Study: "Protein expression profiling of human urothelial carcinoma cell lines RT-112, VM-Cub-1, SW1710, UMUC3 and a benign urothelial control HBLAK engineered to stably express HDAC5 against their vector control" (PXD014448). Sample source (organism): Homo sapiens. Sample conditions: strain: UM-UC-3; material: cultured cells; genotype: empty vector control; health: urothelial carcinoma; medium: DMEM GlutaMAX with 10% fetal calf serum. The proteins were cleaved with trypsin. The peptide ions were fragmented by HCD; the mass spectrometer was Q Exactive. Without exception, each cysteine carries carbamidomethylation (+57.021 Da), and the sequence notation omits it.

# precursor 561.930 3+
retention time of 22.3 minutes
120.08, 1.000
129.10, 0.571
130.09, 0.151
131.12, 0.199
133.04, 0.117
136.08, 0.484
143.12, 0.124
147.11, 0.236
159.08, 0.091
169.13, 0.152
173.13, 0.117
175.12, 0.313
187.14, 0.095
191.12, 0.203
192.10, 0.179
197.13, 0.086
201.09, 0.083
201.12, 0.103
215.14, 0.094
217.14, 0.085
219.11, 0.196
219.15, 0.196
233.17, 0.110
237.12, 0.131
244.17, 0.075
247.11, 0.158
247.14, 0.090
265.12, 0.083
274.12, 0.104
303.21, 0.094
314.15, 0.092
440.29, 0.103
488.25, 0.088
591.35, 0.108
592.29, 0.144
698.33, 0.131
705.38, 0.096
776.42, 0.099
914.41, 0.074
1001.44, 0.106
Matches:
1. YTLFSASSEGQNHSR: 0.90
Mods: none
Elemental formula: C71H106N22O26
Calculated monoisotopic mass: 1682.7649 Da
Intensity explained: 37%
Bonds covered: 5 of 14
Taxon: Homo sapiens
Observed mass: 1682.768 Da
Residues whose order the peaks leave open: Y1-T2, L3-A6, S8-E9, G10-S14
Peak annotations:
120.08,imm F
136.08,imm Y
175.12,y1
237.12,a2
247.11,b2-H2O
265.12,b2
698.33,y6
914.41,y8
1001.44,y9